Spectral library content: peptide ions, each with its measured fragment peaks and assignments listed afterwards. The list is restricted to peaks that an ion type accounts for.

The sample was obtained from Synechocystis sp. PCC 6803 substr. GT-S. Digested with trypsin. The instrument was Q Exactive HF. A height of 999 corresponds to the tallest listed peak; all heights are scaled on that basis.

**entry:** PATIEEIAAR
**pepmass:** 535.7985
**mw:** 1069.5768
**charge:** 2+
- 902.49; 999 y8
- 688.36; 926 y6
- 169.10; 875 b2
- 141.10; 772 a2
- 801.44; 543 y7
- 973.53; 510 y9
- 270.14; 475 b3
- 526.78; 416 precursor-H2O++
- 86.10; 346 imm L/I
- 559.32; 327 y5
- 175.12; 237 y1
- 430.28; 235 y4
- 252.13; 183 b3-H2O
- 187.14; 131 int. TI-CO
- 157.13; 119 int. IA-CO
- 317.19; 109 y3
- 355.23; 103 a4
- 197.13; 98 int. TI-H2O
- 365.22; 97 b4-H2O
- 215.14; 88 int. TI
- 246.16; 74 y2
- 478.26; 56 y9-H2O++
- 383.23; 52 b4
- 185.13; 51 int. IA
- 955.52; 49 y9-H2O
- 84.04; 47 imm E-H2O
- 641.32; 45 b6
- 173.09; 42 int. AT
- 670.35; 42 y6-H2O
Confidence: 0.90

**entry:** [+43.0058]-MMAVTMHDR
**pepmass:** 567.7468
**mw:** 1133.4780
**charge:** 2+
- 659.29; 999 y5
- 175.05; 912 b1
- 758.36; 780 y6
- 829.40; 745 y7
- 175.12; 554 y1
- 377.13; 514 b3
- 306.09; 493 b2
- 104.05; 381 imm M
- 110.07; 334 imm H
- 558.24; 290 y4
- 960.43; 185 y8
Confidence: 0.85

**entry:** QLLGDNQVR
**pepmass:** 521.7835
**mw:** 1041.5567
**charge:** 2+
- 86.10; 999 imm L/I
- 688.34; 885 y6
- 512.78; 823 precursor-H2O++
- 801.42; 746 y7
- 214.15; 458 a2
- 516.29; 306 y4
- 175.12; 258 y1
- 224.14; 205 b2-H2O
- 242.15; 202 b2
- 631.32; 151 y5
- 401.22; 123 y7++
- 101.07; 106 a1
- 355.23; 92 b3
- 225.12; 87 b2-NH3
- 671.30; 65 y6-NH3
- 337.22; 64 b3-H2O
- 509.27; 62 b5-H2O
- 84.04; 52 imm Q-NH3
- 274.19; 35 y2
- 338.21; 34 b3-NH3
- 286.14; 28 int. LGD
- 914.50; 26 y8
- 257.16; 26 y2-NH3
Confidence: 0.99

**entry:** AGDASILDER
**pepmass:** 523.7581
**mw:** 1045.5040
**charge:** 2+
- 244.09; 999 b3
- 732.39; 985 y6
- 304.16; 870 y2
- 532.27; 772 y4
- 645.36; 487 y5
- 129.07; 361 b2
- 803.42; 312 y7
- 419.19; 282 y3
- 287.13; 258 y2-NH3
- 175.12; 205 y1
- 86.10; 199 imm L/I
- 315.13; 188 b4
- 918.45; 170 y8
- 402.16; 138 b5
- 101.07; 131 a2
- 384.15; 125 b5-H2O
- 159.08; 111 int. AS
- 975.47; 93 y9
- 187.07; 73 int. DA
- 274.10; 62 int. DAS
- 201.12; 58 int. SI
- 331.12; 51 int. GDAS
- 714.38; 44 y6-H2O
- 479.23; 43 y9-H2O++
- 173.13; 40 int. SI-CO
- 173.06; 38 int. GD
- 226.08; 32 b3-H2O
Confidence: 0.99